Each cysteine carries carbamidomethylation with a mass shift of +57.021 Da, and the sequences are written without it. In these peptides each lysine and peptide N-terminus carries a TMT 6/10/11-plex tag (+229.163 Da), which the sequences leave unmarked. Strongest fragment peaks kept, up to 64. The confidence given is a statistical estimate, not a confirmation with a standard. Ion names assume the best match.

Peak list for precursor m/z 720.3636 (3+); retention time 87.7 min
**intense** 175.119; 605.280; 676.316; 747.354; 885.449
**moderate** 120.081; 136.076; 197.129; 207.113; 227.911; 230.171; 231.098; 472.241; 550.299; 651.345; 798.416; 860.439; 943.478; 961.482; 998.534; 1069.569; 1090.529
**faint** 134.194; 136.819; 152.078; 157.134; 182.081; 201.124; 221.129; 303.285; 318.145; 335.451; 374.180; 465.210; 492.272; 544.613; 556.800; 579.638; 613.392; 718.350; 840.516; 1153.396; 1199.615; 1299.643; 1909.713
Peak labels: 120.081 (imm(F)); 175.119 (y_1); 201.124 (LS internal); 230.171 (cleaved tag); 231.098 (TE internal); 472.241 (b_2-H2O); 550.299 (y_4); 605.280 (b_3); 651.345 (y_5); 676.316 (b_4); 747.354 (b_5); 798.416 (y_6); 860.439 (b_6); 885.449 (y_7); 943.478 (b_7-H2O); 961.482 (b_7); 998.534 (y_8); 1069.569 (y_9); 1090.529 (b_8)
Matches:
1. MEDAALTEALSFTFVER (0.90)
Modifications: only the fixed ones | Precursor mass error: -6.0 ppm | Share of listed intensity explained: 70% | Cleavages seen: 12 of 16 | From protein: Intermembrane lipid transfer protein VPS13D (VPS13D, Q5THJ4)

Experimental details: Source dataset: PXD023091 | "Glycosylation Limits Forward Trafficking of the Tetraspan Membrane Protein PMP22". The sample was prepared from Homo sapiens. Sample details: strain: HEK293; material: cell lysate; treatment: anti-myc co-immunoprecipitation (PMP22 bait); extract: anti-myc immunoprecipitate; method: TMT 6-plex, MudPIT LC-MS/MS. The peptides result from digestion with trypsin. Fragmented using HCD.